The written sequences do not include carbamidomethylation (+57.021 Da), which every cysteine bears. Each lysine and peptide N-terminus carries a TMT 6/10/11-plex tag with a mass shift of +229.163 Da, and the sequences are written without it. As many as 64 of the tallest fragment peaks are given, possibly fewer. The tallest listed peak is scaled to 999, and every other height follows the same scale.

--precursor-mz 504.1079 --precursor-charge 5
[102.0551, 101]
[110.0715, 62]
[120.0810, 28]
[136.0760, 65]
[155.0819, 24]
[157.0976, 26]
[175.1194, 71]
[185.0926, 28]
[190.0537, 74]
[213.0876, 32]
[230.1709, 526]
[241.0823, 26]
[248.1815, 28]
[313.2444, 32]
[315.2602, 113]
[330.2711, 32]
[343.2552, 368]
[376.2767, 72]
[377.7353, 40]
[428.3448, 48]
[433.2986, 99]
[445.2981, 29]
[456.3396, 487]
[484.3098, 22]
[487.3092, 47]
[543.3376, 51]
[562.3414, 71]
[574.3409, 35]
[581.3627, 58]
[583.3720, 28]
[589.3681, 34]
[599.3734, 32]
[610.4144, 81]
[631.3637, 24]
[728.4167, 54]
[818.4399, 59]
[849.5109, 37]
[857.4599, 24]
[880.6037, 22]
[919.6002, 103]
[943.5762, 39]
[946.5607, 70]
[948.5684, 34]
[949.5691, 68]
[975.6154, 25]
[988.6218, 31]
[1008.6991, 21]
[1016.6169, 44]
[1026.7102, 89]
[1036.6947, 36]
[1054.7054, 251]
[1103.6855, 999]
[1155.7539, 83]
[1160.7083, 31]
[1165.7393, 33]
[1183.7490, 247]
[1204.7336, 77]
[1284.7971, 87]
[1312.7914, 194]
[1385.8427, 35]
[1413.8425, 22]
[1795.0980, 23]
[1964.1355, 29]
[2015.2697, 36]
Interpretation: IIPGSKEETPSKEGK
Estimated confidence: near certain, 99%
Modifications: only the fixed ones; Theoretical neutral mass: 2515.5033 Da; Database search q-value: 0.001; Protein match: MAGUK p55 subfamily member 7 (MPP7, Q5T2T1); Measured neutral mass: 2515.503 Da; Order not fixed by the main ion series: S5-K6, P10-S11
Labelled peaks: imm E = 102.0551, internal PG = 155.0819, internal PS-CO = 157.0976, internal PS = 185.0926, cleaved tag = 230.1709, a1 = 315.2602, b1 = 343.2552, y1 = 376.2767, a2 = 428.3448, y2 = 433.2986, internal SK = 445.2981, b2 = 456.3396, internal KE = 487.3092, y6-H2O 2+ = 543.3376, y3 = 562.3414, internal SKE = 574.3409, b7-H2O 2+ = 583.3720, internal PGSK = 599.3734, b4 = 610.4144, internal GSKE = 631.3637, internal PGSKE = 728.4167, internal PGSKEE = 857.4599, y4 = 919.6002, y5-H2O = 988.6218, a6 = 1026.7102, b6-H2O = 1036.6947, b6 = 1054.7054, y6 = 1103.6855, a7 = 1155.7539, b7-H2O = 1165.7393, b7 = 1183.7490, y7 = 1204.7336, a8 = 1284.7971, b8 = 1312.7914, a9 = 1385.8427, b9 = 1413.8425, y12 = 1964.1355

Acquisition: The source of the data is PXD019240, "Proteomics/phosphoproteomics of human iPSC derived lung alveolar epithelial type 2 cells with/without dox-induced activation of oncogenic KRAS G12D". The sample originates from Homo sapiens. Sample conditions: strain: iPSC line with NKX2-1 GFP and SFTPC tdTomato reporters; material: iPSC-derived alveolar epithelial type 2 cells; genotype: doxycycline-inducible KRAS G12D in AAVS1; extract: whole proteome; tmt mix: doxycycline vs vehicle. Peptides were generated by digestion with trypsin. Measured on Q Exactive HF-X. Charge deconvolution was applied to those fragments whose charge was readable.